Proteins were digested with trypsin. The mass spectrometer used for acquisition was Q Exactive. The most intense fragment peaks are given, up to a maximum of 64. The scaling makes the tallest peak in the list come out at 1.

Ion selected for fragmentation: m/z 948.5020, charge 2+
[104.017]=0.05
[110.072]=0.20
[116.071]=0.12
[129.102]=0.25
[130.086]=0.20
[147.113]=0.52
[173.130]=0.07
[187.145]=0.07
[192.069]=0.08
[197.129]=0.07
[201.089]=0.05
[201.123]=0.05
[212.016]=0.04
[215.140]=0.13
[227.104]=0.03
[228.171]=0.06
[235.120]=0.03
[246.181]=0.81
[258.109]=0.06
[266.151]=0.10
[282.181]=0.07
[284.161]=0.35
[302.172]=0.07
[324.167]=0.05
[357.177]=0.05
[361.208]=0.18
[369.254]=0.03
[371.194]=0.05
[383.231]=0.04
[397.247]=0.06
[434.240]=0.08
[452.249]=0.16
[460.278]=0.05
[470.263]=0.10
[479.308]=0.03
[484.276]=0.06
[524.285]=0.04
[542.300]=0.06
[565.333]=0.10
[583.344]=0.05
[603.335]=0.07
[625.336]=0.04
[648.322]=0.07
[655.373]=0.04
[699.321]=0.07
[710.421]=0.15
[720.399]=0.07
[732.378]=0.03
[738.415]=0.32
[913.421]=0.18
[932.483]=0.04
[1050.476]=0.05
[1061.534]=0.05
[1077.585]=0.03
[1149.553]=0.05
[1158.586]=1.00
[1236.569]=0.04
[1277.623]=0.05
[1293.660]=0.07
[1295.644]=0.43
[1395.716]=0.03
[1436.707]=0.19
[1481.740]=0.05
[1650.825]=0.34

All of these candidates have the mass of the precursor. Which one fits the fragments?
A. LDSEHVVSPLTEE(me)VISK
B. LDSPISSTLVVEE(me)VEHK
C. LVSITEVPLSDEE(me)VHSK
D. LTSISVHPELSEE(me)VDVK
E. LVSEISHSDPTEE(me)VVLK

D, sequence LTSISVHPELSEE(me)VDVK.

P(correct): 90%
Fragment ions: 147.113 is y1 +K, 246.181 is y2 +V, 361.208 is y3 +D, 460.278 is y4 +V, 603.335 is y5 +E(me), 732.378 is y6 +E, 932.483 is y8 +LS, 1061.534 is y9 +E, 1158.586 is y10 +P, 1295.644 is y11 +H, 648.322 is y11++, 1481.740 is y13 +SV, 215.140 is b2 +LT, 302.172 is b3 +S, 738.415 is b7, 1077.585 is b10 +PEL, 1293.660 is b12 +SE, 1436.707 is b13 +E(me), 1650.825 is b15 +VD, 129.102 is y1-H2O, 130.086 is y1-NH3, 228.171 is y2-H2O, 1277.623 is y11-H2O, 197.129 is b2-H2O, 284.161 is b3-H2O, 397.247 is b4-H2O, 484.276 is b5-H2O, 583.344 is b6-H2O, 720.399 is b7-H2O, 187.145 is a2, 710.421 is a7, 173.130 is int(SI-CO), 201.123 is int(SI), 227.104 is int(PE), 235.120 is int(HP), 324.167 is int(SVH), 699.321 is int(PELSEE(me)), 110.072 is immonium H